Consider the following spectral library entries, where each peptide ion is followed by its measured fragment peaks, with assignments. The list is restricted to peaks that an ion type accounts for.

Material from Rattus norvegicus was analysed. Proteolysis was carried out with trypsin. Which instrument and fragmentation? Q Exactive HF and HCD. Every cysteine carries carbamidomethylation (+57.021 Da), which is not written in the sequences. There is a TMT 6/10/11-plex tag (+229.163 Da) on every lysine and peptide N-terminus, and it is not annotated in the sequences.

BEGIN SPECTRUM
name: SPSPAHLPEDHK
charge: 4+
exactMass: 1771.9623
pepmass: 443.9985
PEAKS
102.056 ... 9.0% imm(E), 110.072 ... 100.0% imm(H),
230.171 ... 30.9% whole tag, 257.172 ... 10.1% y2^2,
305.680 ... 3.5% y3-H2O^2, 306.154 ... 3.0% internal-PAH,
314.686 ... 8.5% y3^2, 317.204 ... 23.6% b1,
322.188 ... 5.9% internal-AHL, 342.131 ... 6.0% internal-PED,
376.276 ... 49.2% y1, 403.721 ... 17.7% b6^2,
418.726 ... 4.4% y5-H2O^2, 419.241 ... 6.2% internal-PAHL,
427.728 ... 25.2% y5^2, 460.266 ... 4.2% b7^2,
473.291 ... 8.6% a3, 483.277 ... 15.8% b3-H2O,
501.288 ... 42.0% b3, 513.337 ... 15.9% y2,
552.804 ... 4.4% y7^2, 588.324 ... 4.5% y8^2,
628.362 ... 6.0% y3, 630.824 ... 3.5% b10^2,
636.855 ... 3.8% y9^2, 641.383 ... 9.5% a5,
669.378 ... 38.0% b5, 854.458 ... 27.3% y5
END SPECTRUM
Certainty: almost certain

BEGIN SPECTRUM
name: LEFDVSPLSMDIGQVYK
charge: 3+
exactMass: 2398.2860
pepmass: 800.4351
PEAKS
104.054 ... 9.0% imm(M), 120.081 ... 25.7% imm(F),
136.076 ... 9.9% imm(Y), 230.171 ... 31.9% whole tag,
280.165 ... 20.3% internal-SPL-H2O, 298.177 ... 13.2% internal-SPL,
299.173 ... 7.2% internal-IGQ, 334.106 ... 10.1% internal-SMD,
376.276 ... 45.7% y1, 539.340 ... 100.0% y2,
544.243 ... 27.7% internal-PLSMD, 638.408 ... 34.4% y3,
734.394 ... 25.8% b4, 766.467 ... 16.5% y4,
823.489 ... 49.9% y5, 833.465 ... 31.2% b5,
902.483 ... 24.3% b6-H2O, 920.495 ... 75.0% b6,
1051.600 ... 7.3% y7, 1130.633 ... 15.5% b8,
1463.734 ... 15.4% b11
END SPECTRUM
Certainty: almost certain

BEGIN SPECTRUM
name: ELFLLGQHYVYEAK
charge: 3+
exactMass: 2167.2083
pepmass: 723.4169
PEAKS
101.071 ... 10.3% imm(Q), 102.055 ... 6.4% imm(E),
110.072 ... 100.0% imm(H), 120.081 ... 17.3% imm(F),
136.075 ... 12.9% imm(Y), 230.171 ... 35.5% whole tag,
273.136 ... 4.1% internal-HY-CO, 301.130 ... 7.7% internal-HY,
359.211 ... 8.1% b1, 376.276 ... 39.9% y1,
447.314 ... 31.6% y2, 472.292 ... 4.8% b2,
569.804 ... 9.1% y7^2, 576.357 ... 27.6% y3,
584.343 ... 41.3% b8^2, 619.369 ... 17.3% b3,
665.873 ... 16.6% b9^2, 715.403 ... 13.4% b10^2,
732.452 ... 33.0% b4, 739.419 ... 57.3% y4,
838.487 ... 45.0% y5, 845.539 ... 14.6% b5,
902.552 ... 15.2% b6, 984.517 ... 5.8% y6-NH3,
1001.558 ... 24.8% y6, 1030.611 ... 48.1% b7,
1138.615 ... 4.4% y7
END SPECTRUM
Certainty: highly likely